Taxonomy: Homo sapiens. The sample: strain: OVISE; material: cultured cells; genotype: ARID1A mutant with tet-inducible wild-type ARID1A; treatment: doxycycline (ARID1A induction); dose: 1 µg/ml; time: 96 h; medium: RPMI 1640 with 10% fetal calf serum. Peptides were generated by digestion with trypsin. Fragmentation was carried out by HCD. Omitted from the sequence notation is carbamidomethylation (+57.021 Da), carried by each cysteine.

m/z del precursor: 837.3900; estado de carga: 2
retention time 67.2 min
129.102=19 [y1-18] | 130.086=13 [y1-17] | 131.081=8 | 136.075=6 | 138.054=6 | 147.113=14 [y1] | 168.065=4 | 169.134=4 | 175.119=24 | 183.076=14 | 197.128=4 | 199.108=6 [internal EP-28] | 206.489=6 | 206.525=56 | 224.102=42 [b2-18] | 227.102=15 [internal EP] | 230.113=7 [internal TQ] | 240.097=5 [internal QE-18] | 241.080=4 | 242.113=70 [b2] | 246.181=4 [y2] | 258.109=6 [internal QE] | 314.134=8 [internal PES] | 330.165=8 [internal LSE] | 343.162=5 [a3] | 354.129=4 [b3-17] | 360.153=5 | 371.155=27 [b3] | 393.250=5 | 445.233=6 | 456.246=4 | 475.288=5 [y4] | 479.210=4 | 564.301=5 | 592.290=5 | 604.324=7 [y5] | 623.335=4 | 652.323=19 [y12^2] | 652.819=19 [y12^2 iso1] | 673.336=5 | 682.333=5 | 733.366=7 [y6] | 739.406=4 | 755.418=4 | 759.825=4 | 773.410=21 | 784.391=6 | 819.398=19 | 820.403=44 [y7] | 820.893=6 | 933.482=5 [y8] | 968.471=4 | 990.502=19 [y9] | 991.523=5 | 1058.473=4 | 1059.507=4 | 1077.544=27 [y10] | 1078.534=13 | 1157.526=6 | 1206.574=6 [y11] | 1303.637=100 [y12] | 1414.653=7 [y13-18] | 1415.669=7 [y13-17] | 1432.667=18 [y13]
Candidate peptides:
* (+42.01)-AQEPESGLSEETQVK 0.99
Molecular formula: C69H112N18O30; Monoisotopic mass: 1672.7792 Da; Precursor error: -8.2 ppm; Explained intensity: 66%; Bonds covered: 12 of 14; Observed mass: 1672.765 Da